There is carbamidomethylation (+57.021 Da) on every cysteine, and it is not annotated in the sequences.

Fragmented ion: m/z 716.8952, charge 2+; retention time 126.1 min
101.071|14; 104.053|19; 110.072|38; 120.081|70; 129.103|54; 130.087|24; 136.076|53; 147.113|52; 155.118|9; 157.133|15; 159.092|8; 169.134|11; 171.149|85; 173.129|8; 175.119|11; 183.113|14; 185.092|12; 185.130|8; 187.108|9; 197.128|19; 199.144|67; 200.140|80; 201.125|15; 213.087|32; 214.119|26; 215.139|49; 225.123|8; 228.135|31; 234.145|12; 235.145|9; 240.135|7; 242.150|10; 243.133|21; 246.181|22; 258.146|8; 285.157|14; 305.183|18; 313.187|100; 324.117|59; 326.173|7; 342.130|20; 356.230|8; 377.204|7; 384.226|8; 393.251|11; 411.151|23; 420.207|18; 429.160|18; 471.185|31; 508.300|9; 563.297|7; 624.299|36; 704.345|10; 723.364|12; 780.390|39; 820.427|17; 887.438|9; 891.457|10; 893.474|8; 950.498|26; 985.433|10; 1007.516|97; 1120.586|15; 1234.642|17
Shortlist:
1) VVNIGGLGVGFDSAK: 99%
Mods: none; Molecular formula: C64H105N17O20; Error: +2.6 ppm; Intensity explained: 56%; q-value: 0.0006; Organism: Caenorhabditis elegans
Annotated peaks: 120.08 [imm(F)] | 129.10 [y1-H2O] | 130.09 [y1-NH3] | 147.11 [y1] | 171.15 [a2] | 199.14 [b2] | 200.14 [y2-H2O] | 201.13 [y2-NH3] | 214.12 [VN internal] | 228.14 [NI internal] | 285.16 [NIG internal] | 305.18 [y3] | 313.19 [b3] | 384.23 [VNIG internal] | 420.21 [y4] | 624.30 [y6] | 723.36 [y7] | 780.39 [y8] | 893.47 [y9] | 950.50 [y10] | 1007.52 [y11] | 1234.64 [y13]

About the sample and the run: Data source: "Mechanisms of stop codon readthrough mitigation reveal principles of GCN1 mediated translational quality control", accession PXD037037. Organisms in this study: Caenorhabditis elegans and Homo sapiens. Enzyme used for proteolysis: trypsin. The mass spectrometer used was Q Exactive HF, with HCD as the fragmentation method.